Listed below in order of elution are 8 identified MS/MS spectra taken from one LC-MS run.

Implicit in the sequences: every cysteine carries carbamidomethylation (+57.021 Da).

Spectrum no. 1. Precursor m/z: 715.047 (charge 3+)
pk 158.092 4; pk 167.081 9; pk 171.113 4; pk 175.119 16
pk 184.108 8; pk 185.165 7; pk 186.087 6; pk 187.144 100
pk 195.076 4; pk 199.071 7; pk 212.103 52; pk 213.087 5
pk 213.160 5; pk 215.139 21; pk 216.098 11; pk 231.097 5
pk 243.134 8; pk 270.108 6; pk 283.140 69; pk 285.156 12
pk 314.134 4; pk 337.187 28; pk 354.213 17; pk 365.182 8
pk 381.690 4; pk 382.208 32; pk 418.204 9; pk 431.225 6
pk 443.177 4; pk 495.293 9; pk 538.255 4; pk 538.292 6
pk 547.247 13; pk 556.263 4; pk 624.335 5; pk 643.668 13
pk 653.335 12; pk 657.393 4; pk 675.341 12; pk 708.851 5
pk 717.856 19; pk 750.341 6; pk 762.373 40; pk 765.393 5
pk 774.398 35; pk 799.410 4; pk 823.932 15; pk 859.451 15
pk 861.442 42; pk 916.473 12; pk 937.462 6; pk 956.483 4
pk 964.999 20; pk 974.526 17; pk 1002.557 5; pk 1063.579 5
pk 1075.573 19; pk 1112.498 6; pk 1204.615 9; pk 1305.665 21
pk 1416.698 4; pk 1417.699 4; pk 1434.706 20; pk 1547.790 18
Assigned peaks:
- 187.144: a2
- 283.140: internal PNA
- 212.103: internal PN
- 861.442: y7
- 762.373: y6
- 774.398: y13^2+
- 382.208: internal PNAV
- 215.139: b2
- 1305.665: y11
- 964.999: y17^2+
- 1434.706: y12
- 1075.573: y9
- 717.856: y12^2+
- 1547.790: y13
- 974.526: y8
- 175.119: y1
- 859.451: y15^2+
- 823.932: y14^2+
- 547.247: y4
- 643.668: y17^3+
- 653.335: y11^2+
- 675.341: y5
- 285.156: internal NAV
- 916.473: y16^2+
- 1204.615: y10
- 418.204: y3
- 495.293: internal PNAVI
- 243.134: internal IE
- 184.108: internal PN-28
- 185.165: internal VI-28
- 431.225: y7^2+
- 186.087: internal NA
- 538.292: y9^2+
- 765.393: y13-18^2+
- 708.851: y12-18^2+
- 213.087: internal ET-18
- 624.335: internal PNAVIE
- 231.097: internal ET
- 213.160: internal VI
- 171.113: internal AV
- 158.092: y1-17
- 1417.699: y12-18 M+1
- 1416.698: y12-18
- 381.690: y6^2+
- 956.483: y17-17^2+
Interpretation: TLPNAVIETETIVSKENER - firm
Explained intensity: 84% | Bonds covered: 16 of 18 | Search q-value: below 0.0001 | Protein match: Plasmid partition protein B (VSAL_p840_41, B6ET12) | Location: 63-81 | Protein's organism: Aliivibrio salmonicida | Residues whose order the peaks leave open: T1-L2, N17-E18

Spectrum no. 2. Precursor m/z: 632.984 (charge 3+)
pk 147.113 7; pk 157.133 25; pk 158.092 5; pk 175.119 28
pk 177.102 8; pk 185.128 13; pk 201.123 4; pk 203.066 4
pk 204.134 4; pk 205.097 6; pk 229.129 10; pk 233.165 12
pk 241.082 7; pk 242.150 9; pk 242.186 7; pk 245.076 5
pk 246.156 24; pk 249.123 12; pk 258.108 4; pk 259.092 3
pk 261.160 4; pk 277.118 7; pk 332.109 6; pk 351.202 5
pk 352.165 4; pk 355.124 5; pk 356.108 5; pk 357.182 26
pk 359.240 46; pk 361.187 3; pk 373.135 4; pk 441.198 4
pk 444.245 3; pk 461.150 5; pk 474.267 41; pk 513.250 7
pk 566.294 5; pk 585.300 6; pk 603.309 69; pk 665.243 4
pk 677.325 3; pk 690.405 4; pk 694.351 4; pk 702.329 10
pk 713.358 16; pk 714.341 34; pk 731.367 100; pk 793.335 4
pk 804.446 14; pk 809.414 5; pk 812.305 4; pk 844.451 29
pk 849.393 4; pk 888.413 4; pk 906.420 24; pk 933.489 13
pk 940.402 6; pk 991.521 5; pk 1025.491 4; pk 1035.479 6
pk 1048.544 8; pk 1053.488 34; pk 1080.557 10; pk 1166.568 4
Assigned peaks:
- 731.367: y6
- 603.309: y5
- 359.240: y3
- 474.267: y4
- 714.341: y6-17
- 1053.488: b9
- 844.451: y7
- 175.119: y1
- 357.182: y6-18^2+
- 157.133: internal IA-28
- 246.156: y2
- 906.420: b8
- 713.358: y6-18
- 185.128: internal IA
- 233.165: internal FI-28
- 249.123: internal EF-28
- 702.329: b6
- 229.129: y2-17
- 242.150: internal IQ
- 1048.544: y9
- 177.102: internal FG-28
- 242.186: b2
- 277.118: internal EF
- 241.082: internal EE-18
- 205.097: internal FG
- 332.109: internal SDE
- 1035.479: b9-18
- 585.300: y5-18
- 355.124: internal QED-18
- 461.150: internal SDEE
- 158.092: y1-17
- 991.521: y8
- 245.076: internal DE
- 1025.491: a9
- 373.135: internal QED
- 258.108: internal QE
- 888.413: b8-18
- 1166.568: b10
- 203.066: internal SD
- 352.165: internal FGF
- 849.393: b7
- 261.160: internal FI
- 444.245: b4
- 259.092: internal EE
Interpretation: IKSDEEFGFIQEDIAR - firm
Explained intensity: 86% | Bonds covered: 12 of 15 | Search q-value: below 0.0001 | Protein match: Tail-specific protease (prc, B6ELC6) | Location: 581-596 | Protein's organism: Aliivibrio salmonicida | Residues whose order the peaks leave open: I1-K2, S3-D4

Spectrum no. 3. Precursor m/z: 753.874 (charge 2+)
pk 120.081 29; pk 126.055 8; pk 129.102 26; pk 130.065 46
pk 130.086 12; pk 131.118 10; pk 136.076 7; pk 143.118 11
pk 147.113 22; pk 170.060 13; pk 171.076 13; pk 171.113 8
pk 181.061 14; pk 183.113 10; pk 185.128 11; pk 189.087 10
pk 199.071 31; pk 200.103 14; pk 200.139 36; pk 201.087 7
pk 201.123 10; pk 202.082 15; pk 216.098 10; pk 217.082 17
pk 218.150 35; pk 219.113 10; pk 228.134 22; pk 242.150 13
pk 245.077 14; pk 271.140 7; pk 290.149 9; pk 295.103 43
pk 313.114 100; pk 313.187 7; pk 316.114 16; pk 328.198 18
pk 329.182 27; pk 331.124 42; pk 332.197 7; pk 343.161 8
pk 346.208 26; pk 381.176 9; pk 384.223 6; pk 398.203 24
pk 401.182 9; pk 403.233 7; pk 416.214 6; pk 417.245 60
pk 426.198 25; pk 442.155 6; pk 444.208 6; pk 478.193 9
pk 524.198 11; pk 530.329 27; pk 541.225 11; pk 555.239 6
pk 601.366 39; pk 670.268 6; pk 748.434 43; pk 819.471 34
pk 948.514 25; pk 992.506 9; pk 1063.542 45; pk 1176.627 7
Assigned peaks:
- 313.114: b3-18
- 417.245: y4
- 1063.542: y10
- 748.434: y7
- 331.124: b3
- 601.366: y6
- 200.139: y2-18
- 218.150: y2
- 819.471: y8
- 199.071: b2-18
- 120.081: Imm-F
- 329.182: y3-17
- 530.329: y5
- 129.102: y1-18
- 346.208: y3
- 426.198: b4-18
- 948.514: y9
- 228.134: internal NL
- 147.113: y1
- 328.198: y3-18
- 217.082: b2
- 316.114: internal DEA
- 202.082: internal SN
- 245.077: internal DE
- 200.103: internal AQ
- 130.086: y1-17
- 541.225: b5-18
- 185.128: internal AL
- 219.113: internal AF
- 201.123: y2-17
- 189.087: a2
- 290.149: internal AFA
- 343.161: internal NLD
- 313.187: internal LAQ
- 403.233: internal AFAL
- 271.140: internal AQA
- 201.087: internal EA
- 332.197: internal FAL
- 1176.627: y11
- 416.214: a4
- 444.208: b4
- 670.268: b6-18
- 384.223: internal ALAQ
Interpretation: ESNLDEAFALAQAK - firm
Explained intensity: 76% | Bonds covered: 12 of 13 | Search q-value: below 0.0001 | Protein match: Carbamoyl phosphate synthase small chain (carA, B6ENC9) | Location: 140-153 | Protein's organism: Aliivibrio salmonicida | Residues whose order the peaks leave open: E1-S2

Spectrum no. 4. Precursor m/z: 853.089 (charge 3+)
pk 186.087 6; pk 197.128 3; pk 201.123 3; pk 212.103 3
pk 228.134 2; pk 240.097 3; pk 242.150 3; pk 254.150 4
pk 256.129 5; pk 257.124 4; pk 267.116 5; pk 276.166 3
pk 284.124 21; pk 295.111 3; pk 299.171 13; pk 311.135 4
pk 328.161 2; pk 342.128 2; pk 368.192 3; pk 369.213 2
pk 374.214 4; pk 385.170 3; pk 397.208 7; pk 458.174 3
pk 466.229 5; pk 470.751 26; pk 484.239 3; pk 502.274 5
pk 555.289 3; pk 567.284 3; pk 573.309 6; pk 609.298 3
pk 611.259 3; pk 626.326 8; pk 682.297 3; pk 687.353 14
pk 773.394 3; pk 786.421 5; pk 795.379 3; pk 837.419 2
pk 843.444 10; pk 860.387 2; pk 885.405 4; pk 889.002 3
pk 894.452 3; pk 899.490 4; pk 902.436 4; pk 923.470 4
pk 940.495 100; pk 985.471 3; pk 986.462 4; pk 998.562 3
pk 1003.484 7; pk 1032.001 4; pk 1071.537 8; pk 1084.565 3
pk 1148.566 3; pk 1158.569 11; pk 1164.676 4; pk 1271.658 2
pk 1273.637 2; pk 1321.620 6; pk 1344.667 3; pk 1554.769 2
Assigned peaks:
- 940.495: y9
- 470.751: y9^2+
- 284.124: internal PGE
- 687.353: y6
- 299.171: b3
- 1158.569: y11
- 843.444: y8
- 626.326: b6
- 1071.537: y10
- 1003.484: b9
- 397.208: internal PGEL
- 573.309: y5
- 186.087: b2
- 786.421: y7
- 502.274: y4
- 256.129: internal TPG
- 257.124: internal QQ
- 254.150: internal PGV
- 902.436: b8
- 986.462: b9-17
- 923.470: y9-17
- 374.214: y3
- 885.405: b8-17
- 484.239: internal PGELS
- 609.298: b6-17
- 555.289: b5
- 242.150: internal IQ
- 773.394: b7
- 385.170: internal ETPG
- 201.123: internal LS
- 368.192: internal PGVN
- 985.471: b9-18
- 328.161: internal QQA
- 1554.769: y15
- 1271.658: y12
Interpretation: NAIQQAFETPGELSMPGVNAQQAR - firm
Explained intensity: 77% | Bonds covered: 17 of 23 | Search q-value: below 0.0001 | Protein match: DNA topoisomerase 1 (topA, B6EJI6) | Location: 151-174 | Protein's organism: Aliivibrio salmonicida | Residues whose order the peaks leave open: N1-A2, P10-E12, Q22-R24

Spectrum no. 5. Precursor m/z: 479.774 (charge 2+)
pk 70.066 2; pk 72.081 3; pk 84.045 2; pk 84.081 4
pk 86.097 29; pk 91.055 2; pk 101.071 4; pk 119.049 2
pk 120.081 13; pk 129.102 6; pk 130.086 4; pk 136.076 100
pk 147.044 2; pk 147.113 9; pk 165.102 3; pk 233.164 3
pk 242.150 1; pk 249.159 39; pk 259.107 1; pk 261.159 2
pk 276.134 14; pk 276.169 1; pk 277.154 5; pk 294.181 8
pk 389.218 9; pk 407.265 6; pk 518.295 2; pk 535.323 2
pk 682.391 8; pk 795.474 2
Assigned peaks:
- 136.076: Imm-Y
- 249.159: a2
- 86.097: Imm-L/I
- 276.134: internal FQ
- 120.081: Imm-F
- 389.218: internal LFQ
- 147.113: y1
- 294.181: y2
- 682.391: y5
- 129.102: y1-18
- 407.265: y3
- 277.154: b2
- 130.086: y1-17
- 84.081: Imm-K-17
- 101.071: Imm-Q
- 233.164: internal LF-28
- 261.159: internal LF
- 535.323: y4
- 795.474: y6
- 518.295: y4-17
- 84.045: Imm-Q-17
- 276.169: y2-18
- 242.150: internal QL
Interpretation: YLFQLFK - firm
Explained intensity: 94% | Bonds covered: 6 of 6 | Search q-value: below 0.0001 | Protein match: Sulfurtransferase (VSAL_I1705, B6EMK4) | Location: 82-88 | Protein's organism: Aliivibrio salmonicida | Residues whose order the peaks leave open: none

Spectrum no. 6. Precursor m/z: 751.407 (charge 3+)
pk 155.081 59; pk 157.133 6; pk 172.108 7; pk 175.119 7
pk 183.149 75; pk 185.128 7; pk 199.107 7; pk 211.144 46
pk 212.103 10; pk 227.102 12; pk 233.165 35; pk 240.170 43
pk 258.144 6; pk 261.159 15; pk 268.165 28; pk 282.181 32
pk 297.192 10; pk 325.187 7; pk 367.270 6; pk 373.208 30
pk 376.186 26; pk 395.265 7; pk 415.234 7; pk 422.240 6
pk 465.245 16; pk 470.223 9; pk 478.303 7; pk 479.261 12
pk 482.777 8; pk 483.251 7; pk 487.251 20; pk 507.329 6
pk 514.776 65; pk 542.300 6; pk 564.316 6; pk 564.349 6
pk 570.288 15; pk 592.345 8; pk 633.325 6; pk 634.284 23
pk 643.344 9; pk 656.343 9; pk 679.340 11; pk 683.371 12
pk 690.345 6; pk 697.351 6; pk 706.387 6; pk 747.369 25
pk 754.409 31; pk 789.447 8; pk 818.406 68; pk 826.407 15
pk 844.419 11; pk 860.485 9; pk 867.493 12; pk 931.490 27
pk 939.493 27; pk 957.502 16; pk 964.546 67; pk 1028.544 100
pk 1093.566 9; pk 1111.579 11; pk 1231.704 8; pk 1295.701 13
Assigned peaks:
- 1028.544: y9
- 183.149: internal LP-28
- 818.406: y7
- 964.546: y9-64
- 514.776: y9^2+
- 155.081: internal GP
- 211.144: internal LP
- 233.165: a2
- 282.181: internal PLA
- 754.409: y7-64
- 373.208: y3
- 268.165: internal PGL
- 931.490: y8
- 939.493: b10-18
- 376.186: b3
- 747.369: y6
- 634.284: y5
- 487.251: y4
- 957.502: b10
- 826.407: b9-18
- 261.159: b2
- 570.288: y5-64
- 1295.701: y12
- 683.371: y6-64
- 867.493: y8-64
- 227.102: internal PE
- 844.419: b9
- 1111.579: b12
- 212.103: internal NP
- 656.343: internal PLAIM(+15.99)N
- 470.223: y4-17
- 1093.566: b12-18
- 1231.704: y12-64
- 482.777: y9-64^2+
- 199.107: internal PE-28
- 395.265: internal IPLA
- 478.303: internal PGIPL
- 325.187: internal GPGL
- 185.128: internal LA
- 690.345: b7
- 542.300: internal PLAIM(+15.99)
- 157.133: internal LA-28
- 422.240: internal PGLPG
- 258.144: y2-18
- 633.325: b6
Interpretation: FIDVGTGPGLPGIPLAIM(+15.99)NPEK - firm
Explained intensity: 85% | Bonds covered: 14 of 21 | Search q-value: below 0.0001 | Protein match: Ribosomal RNA small subunit methyltransferase G (gidB, B6EHU7) | Location: 72-93 | Protein's organism: Aliivibrio salmonicida | Residues whose order the peaks leave open: F1-I2, V4-T6, P8-G9, P11-G12, P20-K22

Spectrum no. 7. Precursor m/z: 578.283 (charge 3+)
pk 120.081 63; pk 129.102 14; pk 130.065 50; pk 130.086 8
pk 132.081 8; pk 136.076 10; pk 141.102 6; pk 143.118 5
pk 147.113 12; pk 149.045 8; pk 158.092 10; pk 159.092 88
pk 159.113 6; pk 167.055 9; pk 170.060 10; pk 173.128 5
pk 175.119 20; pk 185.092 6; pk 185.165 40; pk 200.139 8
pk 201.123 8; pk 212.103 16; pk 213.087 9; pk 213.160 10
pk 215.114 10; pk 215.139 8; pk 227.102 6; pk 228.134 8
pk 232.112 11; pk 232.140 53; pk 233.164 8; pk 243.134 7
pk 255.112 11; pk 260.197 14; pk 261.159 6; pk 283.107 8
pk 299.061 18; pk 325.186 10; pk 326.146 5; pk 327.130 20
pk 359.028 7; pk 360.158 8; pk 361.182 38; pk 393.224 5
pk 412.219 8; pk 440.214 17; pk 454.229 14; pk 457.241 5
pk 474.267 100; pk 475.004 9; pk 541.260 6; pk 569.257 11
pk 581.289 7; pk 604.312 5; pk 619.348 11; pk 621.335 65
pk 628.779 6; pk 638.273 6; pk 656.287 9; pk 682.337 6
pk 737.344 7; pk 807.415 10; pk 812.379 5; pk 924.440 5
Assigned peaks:
- 474.267: y4
- 159.092: Imm-W
- 621.335: y5
- 120.081: Imm-F
- 232.140: y2
- 361.182: y3
- 327.130: b3
- 175.119: y1
- 440.214: b4
- 212.103: internal PN
- 454.229: internal PNLE
- 569.257: b5
- 158.092: y1-17
- 215.114: y2-17
- 325.186: internal PNL
- 807.415: y6
- 213.087: b2
- 656.287: b6
- 233.164: internal FL-28
- 412.219: a4
- 215.139: internal LE-28
- 200.139: internal NL-28
- 228.134: internal NL
- 243.134: internal LE
- 737.344: b7-18
- 185.092: a2
- 638.273: b6-18
- 261.159: internal FL
- 541.260: a5
- 812.379: b8
- 604.312: y5-17
- 457.241: y4-17
Interpretation: DPNLESVGNWFLEGR - firm
Explained intensity: 65% | Bonds covered: 12 of 14 | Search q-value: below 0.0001 | Protein match: Exported protein (VSAL_I2033, B6EHQ7) | Location: 51-65 | Protein's organism: Aliivibrio salmonicida | Residues whose order the peaks leave open: D1-P2, V7-G8

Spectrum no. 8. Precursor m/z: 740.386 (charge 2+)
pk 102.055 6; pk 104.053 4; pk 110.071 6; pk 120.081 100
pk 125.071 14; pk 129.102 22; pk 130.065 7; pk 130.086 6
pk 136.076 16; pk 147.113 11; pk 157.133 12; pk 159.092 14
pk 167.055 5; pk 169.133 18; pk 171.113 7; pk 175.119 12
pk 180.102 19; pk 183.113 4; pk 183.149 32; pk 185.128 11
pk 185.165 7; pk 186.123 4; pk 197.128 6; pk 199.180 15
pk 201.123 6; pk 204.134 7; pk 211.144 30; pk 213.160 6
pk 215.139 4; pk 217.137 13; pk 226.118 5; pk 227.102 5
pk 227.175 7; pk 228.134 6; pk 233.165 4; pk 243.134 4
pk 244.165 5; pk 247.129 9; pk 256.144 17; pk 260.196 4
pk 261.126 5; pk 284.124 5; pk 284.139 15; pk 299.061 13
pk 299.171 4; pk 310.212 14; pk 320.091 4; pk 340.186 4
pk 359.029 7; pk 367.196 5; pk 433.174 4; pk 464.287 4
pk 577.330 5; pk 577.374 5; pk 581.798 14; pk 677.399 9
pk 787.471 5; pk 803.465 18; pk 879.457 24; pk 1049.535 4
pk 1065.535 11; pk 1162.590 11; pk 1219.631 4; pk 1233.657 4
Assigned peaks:
- 120.081: Imm-F
- 879.457: y7
- 581.798: y9^2+
- 159.092: Imm-W
- 175.119: y1
- 1065.535: y8
- 1162.590: y9
- 677.399: y5
- 171.113: b2
- 102.055: Imm-E
Interpretation: IGFPWSDFLIER - firm
Explained intensity: 30% | Bonds covered: 6 of 11 | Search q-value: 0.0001 | Protein match: Histone deacetylase domain-containing protein (VSAL_II0998, B6ESQ7) | Location: 80-91 | Protein's organism: Aliivibrio salmonicida | Residues whose order the peaks leave open: I1-G2, S6-D7, F8-E11

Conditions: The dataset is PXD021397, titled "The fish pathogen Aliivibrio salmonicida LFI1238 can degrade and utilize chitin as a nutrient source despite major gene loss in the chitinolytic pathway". Organism(s): Aliivibrio salmonicida LFI1238. The study tests whether the fish pathogen Aliivibrio salmonicida LFI1238 can degrade and use chitin despite gene decay in its chitinolytic pathway. Proteomics was done on cultures grown on beta-chitin as the sole carbon source, split into supernatant, cell pellet and substrate-bound fractions, to detect the chitinase and lytic polysaccharide monooxygenases. Sample conditions: strain: LFI1238; medium: minimal medium with 1% beta-chitin as sole carbon source; time: mid-exponential phase. The proteins had been digested by trypsin. Spectra were acquired by HCD fragmentation; the instrument was Q Exactive.